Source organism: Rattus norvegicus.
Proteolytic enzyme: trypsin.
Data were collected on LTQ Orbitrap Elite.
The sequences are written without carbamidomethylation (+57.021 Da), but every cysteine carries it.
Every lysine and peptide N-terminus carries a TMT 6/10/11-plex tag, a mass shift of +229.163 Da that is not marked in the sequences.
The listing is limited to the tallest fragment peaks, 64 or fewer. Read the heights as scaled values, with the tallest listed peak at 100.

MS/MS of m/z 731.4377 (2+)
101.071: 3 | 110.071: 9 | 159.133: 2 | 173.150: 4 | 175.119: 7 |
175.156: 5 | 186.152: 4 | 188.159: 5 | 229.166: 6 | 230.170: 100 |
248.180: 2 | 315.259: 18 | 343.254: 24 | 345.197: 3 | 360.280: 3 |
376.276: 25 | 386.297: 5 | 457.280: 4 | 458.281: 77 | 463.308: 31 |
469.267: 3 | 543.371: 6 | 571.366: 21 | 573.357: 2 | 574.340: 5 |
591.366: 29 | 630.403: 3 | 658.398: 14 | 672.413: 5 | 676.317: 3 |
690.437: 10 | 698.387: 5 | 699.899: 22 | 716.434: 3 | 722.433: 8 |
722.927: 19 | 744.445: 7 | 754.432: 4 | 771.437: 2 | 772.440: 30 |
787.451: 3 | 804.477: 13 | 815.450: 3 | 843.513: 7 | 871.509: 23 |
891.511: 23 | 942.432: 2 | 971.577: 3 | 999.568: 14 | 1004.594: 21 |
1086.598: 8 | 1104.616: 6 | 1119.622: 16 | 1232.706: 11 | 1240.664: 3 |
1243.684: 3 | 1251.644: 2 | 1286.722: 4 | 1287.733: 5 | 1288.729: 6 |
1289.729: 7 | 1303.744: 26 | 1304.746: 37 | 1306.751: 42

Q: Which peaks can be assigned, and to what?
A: y1+ at 376.276 | y2+ at 463.308 | y3+ at 591.366 | y4+ at 690.437 | y5+ at 804.477 | y6+ at 891.511 | y7+ at 1004.594 | y8+ at 1119.622 | b1+ at 343.254 | b2+ at 458.281 | b3+ at 571.366 | b4+ at 658.398 | b5+ at 772.440 | b6+ at 871.509 | b7+ at 999.568 | b8+ at 1086.598 | y3-H2O+ at 573.357 | y3-NH3+ at 574.340 | y5-NH3+ at 787.451 | b5-H2O+ at 754.432 | a1+ at 315.259 | a3+ at 543.371 | a4+ at 630.403 | a5+ at 744.445 | a6+ at 843.513 | a7+ at 971.577 | precursor-H2O++ at 722.433 | precursor-NH3++ at 722.927 | Imm-Q at 101.071 | intact tag at 230.170

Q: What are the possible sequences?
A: {"LDLSNVQSK": "99%"}

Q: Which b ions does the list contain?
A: b1, b2, b3, b4, b5, b6, b7 and b8.

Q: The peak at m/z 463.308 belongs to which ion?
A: m/z 463.308: y2+, the last 2 residues (SK), charge 1+.

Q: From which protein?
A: Microtubule-associated protein tau (Mapt, P19332), residues 593 to 601.

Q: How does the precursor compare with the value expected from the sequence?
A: We calculate m/z 731.4375, so the error is +0.3 ppm.